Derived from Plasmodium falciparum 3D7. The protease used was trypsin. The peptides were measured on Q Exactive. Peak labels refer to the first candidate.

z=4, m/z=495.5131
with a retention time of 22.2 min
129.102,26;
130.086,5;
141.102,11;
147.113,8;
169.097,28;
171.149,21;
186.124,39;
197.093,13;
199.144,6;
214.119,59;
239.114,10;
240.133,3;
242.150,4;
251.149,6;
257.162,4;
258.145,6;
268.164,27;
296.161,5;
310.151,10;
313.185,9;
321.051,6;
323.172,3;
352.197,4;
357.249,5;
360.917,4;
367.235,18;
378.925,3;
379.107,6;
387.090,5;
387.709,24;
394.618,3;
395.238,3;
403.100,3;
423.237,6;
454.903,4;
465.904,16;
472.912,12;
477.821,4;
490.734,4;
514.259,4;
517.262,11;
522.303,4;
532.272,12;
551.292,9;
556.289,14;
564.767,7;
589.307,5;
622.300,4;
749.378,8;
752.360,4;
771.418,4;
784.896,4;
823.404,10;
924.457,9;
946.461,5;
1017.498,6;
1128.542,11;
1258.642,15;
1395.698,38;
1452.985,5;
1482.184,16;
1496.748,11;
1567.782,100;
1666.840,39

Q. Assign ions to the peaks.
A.
mz,ion
129.102,y1-H2O
130.086,y1-NH3
147.113,y1
171.149,internal VV-CO
186.124,a2
197.093,b2-NH3
199.144,internal VV
214.119,b2
239.114,internal TH
242.150,internal LQ
251.149,internal HL
257.162,y2-H2O
258.145,y2-NH3
296.161,b3-NH3
310.151,internal ATH
313.185,b3
352.197,b7-H2O^2
387.709,y6^2
423.237,internal ATHL
465.904,y12^3
514.259,y4-H2O
532.272,y4
556.289,y15^3
564.767,y10-NH3^2
589.307,y16^3
946.461,y8
1017.498,y9
1258.642,y11
1395.698,y12
1496.748,y13
1567.782,y14
1666.840,y15

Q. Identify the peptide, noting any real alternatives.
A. VNVVATHLQAGDNKEQQK (confidence 99%)

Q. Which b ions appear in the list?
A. b2 and b3.

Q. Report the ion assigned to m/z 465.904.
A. That's y12^3 at m/z 465.904, in other words the last 12 residues (HLQAGDNKEQQK), charge 3+.

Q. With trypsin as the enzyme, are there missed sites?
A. 1, namely after K14.